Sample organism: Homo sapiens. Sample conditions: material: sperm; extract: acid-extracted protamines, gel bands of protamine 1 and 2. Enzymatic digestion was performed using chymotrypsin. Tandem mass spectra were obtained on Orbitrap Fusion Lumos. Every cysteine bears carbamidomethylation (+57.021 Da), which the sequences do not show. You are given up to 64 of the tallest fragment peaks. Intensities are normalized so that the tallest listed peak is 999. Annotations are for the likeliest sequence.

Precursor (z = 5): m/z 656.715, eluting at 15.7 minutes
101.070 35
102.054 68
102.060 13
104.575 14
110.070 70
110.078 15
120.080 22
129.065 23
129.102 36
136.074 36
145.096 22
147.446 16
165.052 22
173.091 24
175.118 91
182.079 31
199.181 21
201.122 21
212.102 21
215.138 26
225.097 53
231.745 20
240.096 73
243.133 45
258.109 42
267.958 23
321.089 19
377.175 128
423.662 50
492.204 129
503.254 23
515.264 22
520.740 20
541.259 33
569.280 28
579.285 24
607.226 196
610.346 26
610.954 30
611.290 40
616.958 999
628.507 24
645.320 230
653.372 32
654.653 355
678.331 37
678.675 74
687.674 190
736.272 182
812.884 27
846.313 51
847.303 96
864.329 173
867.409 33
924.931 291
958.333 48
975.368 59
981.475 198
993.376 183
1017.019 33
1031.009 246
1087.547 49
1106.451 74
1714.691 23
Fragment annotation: y_1 +R 175.118; y_3 +SD 377.175; y_4 +D 492.204; y_5 +D 607.226; y_6 +E 736.272; y_7 +Q 864.329; y_8 +E 993.376; y_9 +I 1106.451; b_2 +SH 225.097; b_16++ 867.409; b_17++ +D 924.931; b_17+++ 616.958; b_18++ +I 981.475; b_18+++ 654.653; b_19++ +V 1031.009; b_19+++ 687.674; b_20++ +I 1087.547; y_7-H2O 846.313; y_7-NH3 847.303; y_7-H2O++ 423.662; y_8-H2O 975.368; internal IE-CO 215.138; internal EQ-H2O 240.096; internal IE 243.133; internal EQ 258.109; imm(Q) 101.070; imm(E) 102.054; imm(H) 110.070
ID: SHEQKGRHQHGSHGGLDIVIIEQEDDSDR
Assignment confidence: 90%
PTMs: none | Matched intensity: 78% | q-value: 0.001